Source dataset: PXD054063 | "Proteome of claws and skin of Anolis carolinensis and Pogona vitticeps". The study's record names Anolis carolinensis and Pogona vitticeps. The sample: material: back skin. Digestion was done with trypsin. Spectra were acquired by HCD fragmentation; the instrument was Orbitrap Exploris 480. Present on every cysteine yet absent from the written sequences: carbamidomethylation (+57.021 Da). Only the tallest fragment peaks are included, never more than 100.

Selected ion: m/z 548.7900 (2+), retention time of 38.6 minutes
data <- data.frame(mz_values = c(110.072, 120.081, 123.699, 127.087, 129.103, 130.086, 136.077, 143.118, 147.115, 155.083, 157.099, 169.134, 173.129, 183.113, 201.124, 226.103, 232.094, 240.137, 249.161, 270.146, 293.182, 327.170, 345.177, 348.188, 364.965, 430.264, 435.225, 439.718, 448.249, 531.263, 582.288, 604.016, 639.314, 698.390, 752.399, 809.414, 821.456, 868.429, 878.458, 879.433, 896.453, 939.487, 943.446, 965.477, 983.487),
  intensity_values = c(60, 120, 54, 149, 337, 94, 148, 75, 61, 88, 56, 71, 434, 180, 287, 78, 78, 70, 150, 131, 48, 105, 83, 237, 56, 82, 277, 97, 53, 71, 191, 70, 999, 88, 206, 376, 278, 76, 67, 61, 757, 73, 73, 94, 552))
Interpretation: LSSGLGFSGGSK, firm
Elemental formula: C47H77N13O17
Theoretical neutral mass: 1095.5560 Da
Precursor mass error: +8.6 ppm
Share of listed intensity explained: 75%
Cleavages seen: 9 of 11
Source protein: IF rod domain-containing protein (LOC110074871, A0ABM5GM12)
Protein positions: 510-521
Taxon: Pogona vitticeps
Observed mass: 1095.565 Da
Peaks accounted for: 120.081 Imm-F, 129.103 y1-H2O, 130.086 y1-NH3, 147.115 y1, 173.129 a2, 183.113 b2-H2O, 201.124 b2, 232.094 int. SSG, 270.146 b3-H2O, 327.170 b4-H2O, 345.177 b4, 348.188 y4, 435.225 y5, 439.718 y10-H2O²⁺, 582.288 y6, 639.314 y7, 752.399 y8, 809.414 y9, 878.458 y10-H2O, 879.433 y10-NH3, 896.453 y10, 965.477 y11-H2O, 983.487 y11